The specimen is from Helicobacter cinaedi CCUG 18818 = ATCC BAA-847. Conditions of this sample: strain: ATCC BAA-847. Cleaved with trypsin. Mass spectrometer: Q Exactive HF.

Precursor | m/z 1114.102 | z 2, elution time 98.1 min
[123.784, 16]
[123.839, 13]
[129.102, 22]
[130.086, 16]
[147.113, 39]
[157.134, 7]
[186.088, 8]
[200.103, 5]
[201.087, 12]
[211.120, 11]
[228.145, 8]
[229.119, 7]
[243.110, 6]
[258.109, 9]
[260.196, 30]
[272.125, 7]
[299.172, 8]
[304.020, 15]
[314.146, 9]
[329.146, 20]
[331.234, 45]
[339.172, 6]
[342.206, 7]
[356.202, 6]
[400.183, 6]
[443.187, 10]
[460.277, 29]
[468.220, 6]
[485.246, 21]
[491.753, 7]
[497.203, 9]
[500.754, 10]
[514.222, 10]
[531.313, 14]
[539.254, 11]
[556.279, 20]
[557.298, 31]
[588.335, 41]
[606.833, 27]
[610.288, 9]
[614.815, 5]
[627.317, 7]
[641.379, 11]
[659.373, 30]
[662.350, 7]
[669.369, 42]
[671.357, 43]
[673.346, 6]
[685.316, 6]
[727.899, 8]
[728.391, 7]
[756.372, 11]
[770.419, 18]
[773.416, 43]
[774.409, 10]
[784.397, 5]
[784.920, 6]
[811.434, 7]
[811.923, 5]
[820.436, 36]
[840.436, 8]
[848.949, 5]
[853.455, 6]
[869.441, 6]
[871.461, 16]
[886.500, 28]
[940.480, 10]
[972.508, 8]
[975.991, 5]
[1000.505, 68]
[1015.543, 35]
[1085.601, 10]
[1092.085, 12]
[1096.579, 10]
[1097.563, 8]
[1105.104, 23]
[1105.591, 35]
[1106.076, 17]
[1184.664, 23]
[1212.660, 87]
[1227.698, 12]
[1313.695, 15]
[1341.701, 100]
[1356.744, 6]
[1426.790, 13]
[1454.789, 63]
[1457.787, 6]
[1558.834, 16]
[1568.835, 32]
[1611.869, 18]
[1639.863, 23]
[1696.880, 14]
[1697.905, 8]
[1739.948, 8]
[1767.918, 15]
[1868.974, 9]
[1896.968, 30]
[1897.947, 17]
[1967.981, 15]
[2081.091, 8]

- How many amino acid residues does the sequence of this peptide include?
  Residues: 21.

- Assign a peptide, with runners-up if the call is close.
  ARQEAITTELVEINAGAEAIK
Assignment confidence: very strong
Could also be: -

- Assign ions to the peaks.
  129.10	y1-H2O
130.09	y1-NH3
147.11	y1
186.09	internal NA
200.10	internal AGA
201.09	internal EA
211.12	b2-NH3
228.15	b2
229.12	internal VE
243.11	internal NAG
258.11	internal QE
260.20	y2
272.13	internal AEA
299.17	internal INA
314.15	internal NAGA
329.15	internal QEA
331.23	y3
342.21	internal ELV
356.20	b3
460.28	y4
468.22	b4-NH3
485.25	b4
531.31	y5
539.25	b5-NH3
556.28	b5
557.30	b10^2+
588.34	y6
606.83	b11^2+
659.37	y7
662.35	b12-H2O^2+
669.37	b6
671.36	b12^2+
727.90	b13^2+
770.42	b7
773.42	y8
784.92	b14^2+
811.43	b15-H2O^2+
811.92	b15-NH3^2+
820.44	b15^2+
840.44	b16-NH3^2+
848.95	b16^2+
853.46	b8-H2O
871.46	b8
886.50	y9
940.48	b18-NH3^2+
972.51	a9
975.99	b19-NH3^2+
1000.51	b9
1015.54	y10
1105.10	prec-H2O^2+
1105.59	prec-NH3^2+
1184.66	a11
1212.66	b11
1227.70	y12
1341.70	b12
1356.74	y13
1426.79	a13
1454.79	b13
1457.79	y14
1558.83	y15
1568.84	b14
1611.87	a15
1639.86	b15
1696.88	b16
1767.92	b17
1868.97	a18
1896.97	b18
2081.09	b20

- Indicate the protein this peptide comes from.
  ATP synthase gamma chain (atpG, A0AAI8QGD5), residues 277 to 297.